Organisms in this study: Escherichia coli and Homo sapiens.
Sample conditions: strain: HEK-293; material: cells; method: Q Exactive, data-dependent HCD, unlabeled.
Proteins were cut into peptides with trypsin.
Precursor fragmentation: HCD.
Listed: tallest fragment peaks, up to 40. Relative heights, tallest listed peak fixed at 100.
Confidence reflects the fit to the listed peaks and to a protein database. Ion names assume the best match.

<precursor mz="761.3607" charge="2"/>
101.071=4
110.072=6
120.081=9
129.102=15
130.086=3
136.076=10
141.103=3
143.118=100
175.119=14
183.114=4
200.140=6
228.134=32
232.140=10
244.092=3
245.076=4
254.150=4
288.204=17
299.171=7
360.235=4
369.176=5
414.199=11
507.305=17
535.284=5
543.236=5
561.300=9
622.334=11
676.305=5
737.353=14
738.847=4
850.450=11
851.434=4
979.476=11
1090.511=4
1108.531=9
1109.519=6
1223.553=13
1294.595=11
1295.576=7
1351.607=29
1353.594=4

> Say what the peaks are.
* 175.119 = y1
* 232.140 = y2
* 360.235 = y3
* 507.305 = y4
* 622.334 = y5
* 737.353 = y6
* 369.176 = y6++
* 850.450 = y7
* 979.476 = y8
* 1108.531 = y9
* 1223.553 = y10
* 1294.595 = y11
* 1351.607 = y12
* 676.305 = y12++
* 228.134 = b2
* 299.171 = b3
* 414.199 = b4
* 543.236 = b5
* 1090.511 = y9-H2O
* 143.118 = a1
* 200.140 = a2
* 244.092 = internal-GAD
* 245.076 = internal-DE
* 120.081 = F immonium

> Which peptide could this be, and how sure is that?
(cam)-IGADEEIDDFKGR
Probability: 0.85

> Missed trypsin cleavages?
After K11; 1 in total.

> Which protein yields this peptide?
Peptidyl-prolyl cis-trans isomerase-like 4 (PPIL4, Q8WUA2, Homo sapiens), residues 191 to 203.

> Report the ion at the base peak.
m/z 143.118 represents a1, namely the first residue (I), charge 1+, minus CO.

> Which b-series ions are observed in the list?
b2, b3, b4 and b5.